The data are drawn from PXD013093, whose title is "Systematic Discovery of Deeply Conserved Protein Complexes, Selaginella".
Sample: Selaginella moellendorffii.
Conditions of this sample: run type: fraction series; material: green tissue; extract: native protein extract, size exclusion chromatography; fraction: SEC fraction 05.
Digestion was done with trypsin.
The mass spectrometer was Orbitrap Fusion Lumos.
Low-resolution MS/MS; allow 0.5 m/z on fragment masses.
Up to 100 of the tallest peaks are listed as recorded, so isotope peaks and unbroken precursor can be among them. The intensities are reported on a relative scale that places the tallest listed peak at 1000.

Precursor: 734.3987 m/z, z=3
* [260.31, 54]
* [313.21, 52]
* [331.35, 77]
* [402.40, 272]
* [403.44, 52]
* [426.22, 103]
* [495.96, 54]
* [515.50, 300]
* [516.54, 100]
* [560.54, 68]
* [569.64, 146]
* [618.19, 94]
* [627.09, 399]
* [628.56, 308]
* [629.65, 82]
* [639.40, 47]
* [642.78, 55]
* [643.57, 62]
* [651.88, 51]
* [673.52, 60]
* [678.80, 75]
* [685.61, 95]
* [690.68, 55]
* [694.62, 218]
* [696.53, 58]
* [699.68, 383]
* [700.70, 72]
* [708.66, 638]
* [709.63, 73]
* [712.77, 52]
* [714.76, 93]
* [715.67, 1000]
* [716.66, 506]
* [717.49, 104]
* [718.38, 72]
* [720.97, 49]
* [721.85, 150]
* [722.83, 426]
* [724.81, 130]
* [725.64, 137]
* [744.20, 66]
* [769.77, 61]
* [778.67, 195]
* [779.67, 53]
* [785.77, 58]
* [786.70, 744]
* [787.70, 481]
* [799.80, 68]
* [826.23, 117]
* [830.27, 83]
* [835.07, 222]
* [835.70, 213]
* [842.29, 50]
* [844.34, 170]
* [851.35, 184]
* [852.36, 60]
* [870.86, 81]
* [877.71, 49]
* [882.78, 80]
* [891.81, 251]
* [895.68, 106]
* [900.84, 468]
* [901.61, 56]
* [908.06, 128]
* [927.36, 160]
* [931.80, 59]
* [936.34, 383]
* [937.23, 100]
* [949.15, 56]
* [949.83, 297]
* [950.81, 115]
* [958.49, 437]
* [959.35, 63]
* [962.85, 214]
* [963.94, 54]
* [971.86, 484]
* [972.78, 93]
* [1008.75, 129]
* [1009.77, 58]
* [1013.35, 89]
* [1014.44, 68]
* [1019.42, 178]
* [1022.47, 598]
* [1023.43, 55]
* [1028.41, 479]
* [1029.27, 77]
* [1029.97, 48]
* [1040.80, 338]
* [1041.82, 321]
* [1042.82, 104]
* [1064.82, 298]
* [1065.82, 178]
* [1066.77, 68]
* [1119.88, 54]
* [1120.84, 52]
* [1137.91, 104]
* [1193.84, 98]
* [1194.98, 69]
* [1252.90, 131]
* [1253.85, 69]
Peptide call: ASGATILHGSLEDYASLLAAIK
How sure: 99%
Calculated mass: 2200.1739 Da
Mass error: +0.1 ppm
Share of listed intensity explained: 66%
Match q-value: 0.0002
Precursor neutral mass: 2200.174 Da
Matched peaks: 260.31 (y2); 331.35 (y3); 402.40 (y4); 403.44 (y4 isotope); 495.96 (b11-H2O(2+)); 515.50 (y5); 516.54 (y5 isotope); 569.64 (b12(2+)); 618.19 (b13-H2O(2+)); 627.09 (b13(2+)); 628.56 (y6); 629.65 (y6 isotope); 699.68 (b14-H2O(2+)); 708.66 (b14(2+)); 715.67 (y7); 716.66 (y7 isotope); 744.20 (b15(2+)); 778.67 (b16-H2O(2+)); 786.70 (y8); 835.07 (b17-H2O(2+)); 844.34 (b17(2+)); 851.35 (y16(2+)); 877.71 (b10-H2O); 891.81 (b18-H2O(2+)); 895.68 (b10); 900.84 (b18(2+)); 927.36 (b19-H2O(2+)); 931.80 (y9-H2O); 936.34 (b19(2+)); 949.83 (y9); 950.81 (y9 isotope); 958.49 (y18(2+)); 962.85 (b20-H2O(2+)); 971.86 (b20(2+)); 1008.75 (b11); 1009.77 (b11 isotope); 1013.35 (y20-H2O(2+)); 1019.42 (b21-H2O(2+)); 1022.47 (y20(2+)); 1028.41 (b21(2+)); 1064.82 (y10); 1193.84 (y11); 1194.98 (y11 isotope); 1252.90 (b13); 1253.85 (b13 isotope)